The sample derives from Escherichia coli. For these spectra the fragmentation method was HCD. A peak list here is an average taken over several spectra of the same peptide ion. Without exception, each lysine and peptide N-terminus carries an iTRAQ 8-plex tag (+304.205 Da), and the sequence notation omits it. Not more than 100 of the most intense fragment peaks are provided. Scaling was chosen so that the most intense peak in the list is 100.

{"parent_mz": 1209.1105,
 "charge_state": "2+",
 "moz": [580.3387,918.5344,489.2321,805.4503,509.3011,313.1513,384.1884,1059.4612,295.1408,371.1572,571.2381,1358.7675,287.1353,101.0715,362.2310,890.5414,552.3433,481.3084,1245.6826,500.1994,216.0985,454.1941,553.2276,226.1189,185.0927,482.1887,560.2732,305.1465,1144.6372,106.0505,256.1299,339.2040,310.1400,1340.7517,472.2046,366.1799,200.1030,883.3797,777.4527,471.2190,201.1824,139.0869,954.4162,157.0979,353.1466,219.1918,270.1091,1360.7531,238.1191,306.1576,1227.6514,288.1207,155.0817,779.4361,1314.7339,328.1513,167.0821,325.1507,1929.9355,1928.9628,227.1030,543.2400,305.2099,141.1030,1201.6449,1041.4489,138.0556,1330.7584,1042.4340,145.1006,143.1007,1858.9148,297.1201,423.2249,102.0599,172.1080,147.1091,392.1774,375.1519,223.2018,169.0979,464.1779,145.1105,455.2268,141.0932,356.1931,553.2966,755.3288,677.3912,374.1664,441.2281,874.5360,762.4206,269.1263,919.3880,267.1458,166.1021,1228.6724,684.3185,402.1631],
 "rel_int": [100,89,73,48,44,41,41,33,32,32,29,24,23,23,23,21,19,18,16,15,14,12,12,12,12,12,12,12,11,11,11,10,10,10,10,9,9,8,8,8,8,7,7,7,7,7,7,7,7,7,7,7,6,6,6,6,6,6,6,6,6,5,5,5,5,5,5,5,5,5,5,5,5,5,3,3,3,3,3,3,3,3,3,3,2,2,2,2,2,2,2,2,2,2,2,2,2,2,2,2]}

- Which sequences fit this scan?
  - GFAPQLPETLPGTDEAPSQAS [0.99]

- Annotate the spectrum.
  106.0505 (y1) | 305.1465 (y3) | 392.1774 (y4) | 489.2321 (y5) | 560.2732 (y6) | 1059.4612 (y11) | 362.2310 (b1) | 509.3011 (b2) | 580.3387 (b3) | 677.3912 (b4) | 805.4503 (b5) | 918.5344 (b6) | 1144.6372 (b8) | 1245.6826 (b9) | 1358.7675 (b10) | 1928.9628 (b16) | 287.1353 (y3-H2O) | 288.1207 (y3-NH3) | 374.1664 (y4-H2O) | 375.1519 (y4-NH3) | 471.2190 (y5-H2O) | 472.2046 (y5-NH3) | 543.2400 (y6-NH3) | 1041.4489 (y11-H2O) | 1042.4340 (y11-NH3) | 1227.6514 (b9-H2O) | 1228.6724 (b9-NH3) | 1340.7517 (b10-H2O) | 481.3084 (a2) | 552.3433 (a3) | 777.4527 (a5) | 890.5414 (a6) | 1330.7584 (a10) | 141.1030 (int(AP-CO)) | 155.0817 (int(PG)) | 157.0979 (int(PS-CO)) | 167.0821 (int(PS-H2O)) | 169.0979 (int(AP)) | 172.1080 (int(QA-CO)) | 185.0927 (int(PS)) | 200.1030 (int(QA)) | 216.0985 (int(SQ)) | 226.1189 (int(PQ)) | 227.1030 (int(PE)) | 238.1191 (int(PGT-H2O)) | 256.1299 (int(PGT)) | 295.1408 (int(PSQ-H2O)) | 310.1400 (int(PET-H2O)) | 313.1513 (int(PSQ)) | 328.1513 (int(PET)) | 339.2040 (int(PQL)) | 371.1572 (int(PGTD)) | 384.1884 (int(APSQ)) | 441.2281 (int(LPET)) | 500.1994 (int(PGTDE)) | 571.2381 (int(PGTDEA)) | 101.0715 (imm(Q)) | 305.2099 (intact tag) | 1929.9355 (b16 M+1)